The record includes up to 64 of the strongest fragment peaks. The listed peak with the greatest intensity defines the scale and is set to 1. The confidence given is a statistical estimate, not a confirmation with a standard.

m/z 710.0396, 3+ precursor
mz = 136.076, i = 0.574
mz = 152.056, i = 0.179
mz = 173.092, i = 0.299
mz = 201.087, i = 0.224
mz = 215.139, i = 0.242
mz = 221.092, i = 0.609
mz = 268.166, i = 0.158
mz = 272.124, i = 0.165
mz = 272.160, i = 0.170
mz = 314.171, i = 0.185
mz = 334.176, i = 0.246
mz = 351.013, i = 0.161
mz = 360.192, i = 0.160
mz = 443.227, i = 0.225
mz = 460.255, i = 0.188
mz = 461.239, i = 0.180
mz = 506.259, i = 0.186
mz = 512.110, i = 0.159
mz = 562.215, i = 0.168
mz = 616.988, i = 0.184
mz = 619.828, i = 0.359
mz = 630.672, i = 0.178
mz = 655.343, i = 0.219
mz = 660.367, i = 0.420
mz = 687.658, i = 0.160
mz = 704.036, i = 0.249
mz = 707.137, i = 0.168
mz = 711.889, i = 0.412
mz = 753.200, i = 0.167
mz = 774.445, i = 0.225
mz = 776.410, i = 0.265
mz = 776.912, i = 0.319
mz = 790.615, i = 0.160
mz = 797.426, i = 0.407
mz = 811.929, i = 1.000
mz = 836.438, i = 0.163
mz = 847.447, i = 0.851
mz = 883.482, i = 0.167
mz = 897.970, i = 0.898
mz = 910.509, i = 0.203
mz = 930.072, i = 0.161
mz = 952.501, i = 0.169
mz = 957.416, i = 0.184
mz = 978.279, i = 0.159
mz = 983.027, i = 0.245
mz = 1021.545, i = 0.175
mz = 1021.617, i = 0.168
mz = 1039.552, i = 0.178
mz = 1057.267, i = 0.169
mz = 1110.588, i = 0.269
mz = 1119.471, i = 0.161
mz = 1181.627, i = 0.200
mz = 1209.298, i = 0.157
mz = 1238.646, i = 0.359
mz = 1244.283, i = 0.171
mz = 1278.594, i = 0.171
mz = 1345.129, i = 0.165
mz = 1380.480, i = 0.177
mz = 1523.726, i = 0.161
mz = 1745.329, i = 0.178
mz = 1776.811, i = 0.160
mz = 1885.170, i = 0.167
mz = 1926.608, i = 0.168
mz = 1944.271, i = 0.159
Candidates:
1. YGLTAAELAGAAELHSQLQGK: 0.95
Formula: C93H150N26O31
Theoretical neutral mass: 2127.0960 Da
Precursor error: +0.4 ppm
Explained intensity: 62%
Bond coverage: 15 of 20
Source protein: protein-histidine N-methyltransferase (CHLRE_08g378250v5, A0A2K3DHU7)
Residues: 110-130
Neutral mass: 2127.097 Da
Order not shown by the fragments: S16-K21
Fragment ions: 660.367 = y6 | 797.426 = y7 | 910.509 = y8 | 1039.552 = y9 | 1110.588 = y10 | 1181.627 = y11 | 1238.646 = y12 | 619.828 = y12(2+) | 655.343 = y13(2+) | 711.889 = y14(2+) | 776.410 = y15(2+) | 811.929 = y16(2+) | 847.447 = y17(2+) | 897.970 = y18(2+) | 983.027 = y20(2+) | 221.092 = b2 | 334.176 = b3 | 506.259 = b5 | 1021.545 = y9-18 | 704.036 = p-18(3+) | 173.092 = internal-TA | 201.087 = internal-AE | 215.139 = internal-LT | 272.124 = internal-AAE | 272.160 = internal-GLT | 314.171 = internal-AEL | 136.076 = imm Y | 776.912 = y15(2+) isotope

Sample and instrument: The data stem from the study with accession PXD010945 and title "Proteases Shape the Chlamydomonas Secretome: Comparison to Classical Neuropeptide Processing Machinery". The sample originates from Chlamydomonas reinhardtii. Recorded for this sample: material: soluble secretome of mating gametes; extract: SDS-PAGE gel slice, tryptic digest. Peptides were produced with trypsin as the protease. Acquired on Orbitrap Fusion.